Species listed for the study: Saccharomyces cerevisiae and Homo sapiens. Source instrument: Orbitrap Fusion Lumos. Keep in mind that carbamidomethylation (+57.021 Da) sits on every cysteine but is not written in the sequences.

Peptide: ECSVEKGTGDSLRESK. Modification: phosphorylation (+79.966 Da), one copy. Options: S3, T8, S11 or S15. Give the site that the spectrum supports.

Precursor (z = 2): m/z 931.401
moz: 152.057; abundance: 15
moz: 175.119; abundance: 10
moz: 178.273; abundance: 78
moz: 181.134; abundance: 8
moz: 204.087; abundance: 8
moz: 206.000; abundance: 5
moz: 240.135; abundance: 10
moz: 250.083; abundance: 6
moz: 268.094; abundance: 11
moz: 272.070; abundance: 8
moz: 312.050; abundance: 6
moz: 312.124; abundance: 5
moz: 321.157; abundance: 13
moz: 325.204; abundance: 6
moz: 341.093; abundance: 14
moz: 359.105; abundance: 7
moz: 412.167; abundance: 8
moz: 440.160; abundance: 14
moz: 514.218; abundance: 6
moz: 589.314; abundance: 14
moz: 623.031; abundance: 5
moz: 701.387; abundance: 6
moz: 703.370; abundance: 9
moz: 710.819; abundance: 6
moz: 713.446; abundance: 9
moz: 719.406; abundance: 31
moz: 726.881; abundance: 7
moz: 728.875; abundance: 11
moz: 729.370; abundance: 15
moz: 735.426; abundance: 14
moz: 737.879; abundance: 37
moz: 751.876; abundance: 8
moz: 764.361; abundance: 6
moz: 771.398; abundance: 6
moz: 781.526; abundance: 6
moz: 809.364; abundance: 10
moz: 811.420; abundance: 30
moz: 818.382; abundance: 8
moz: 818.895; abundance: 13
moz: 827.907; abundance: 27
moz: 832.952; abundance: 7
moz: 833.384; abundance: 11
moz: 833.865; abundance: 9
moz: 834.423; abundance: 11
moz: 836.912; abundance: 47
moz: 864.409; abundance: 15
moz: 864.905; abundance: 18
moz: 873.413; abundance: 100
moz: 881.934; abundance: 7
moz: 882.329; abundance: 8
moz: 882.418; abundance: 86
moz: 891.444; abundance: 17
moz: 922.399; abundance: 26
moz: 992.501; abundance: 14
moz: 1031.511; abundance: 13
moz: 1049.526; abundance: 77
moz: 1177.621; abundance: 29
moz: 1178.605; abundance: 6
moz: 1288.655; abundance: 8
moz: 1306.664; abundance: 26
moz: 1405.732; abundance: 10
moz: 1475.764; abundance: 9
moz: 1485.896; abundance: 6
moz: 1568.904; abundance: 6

The site is S3: ECS[Phospho]VEKGTGDSLRESK. Modification at S3 explains y10 at 1049.526, y11 at 1177.621 and y12 at 1306.664; modification at T8 does not. Ion evidence (y6 at 719.406, y10 at 1049.526 and y11 at 1177.621) fits S3, not S11. Supporting ion data: y6 at 719.406, y10 at 1049.526 and y11 at 1177.621. Fit: S3, not S15.

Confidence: confident
Labelled peaks:
719.406: y6
992.501: y9 +TGD
1049.526: y10 +G
1177.621: y11 +K
589.314: y11++
1306.664: y12 +E
1405.732: y13 +V
703.370: y13++
1031.511: y10-H2O
1288.655: y12-H2O
737.879: y14-H3PO4++
272.070: b2-H2O
359.105: b3-H3PO4
809.364: b15-H3PO4++
882.418: precursor-H3PO4++
922.399: precursor-H2O++
1178.605: y11 M+1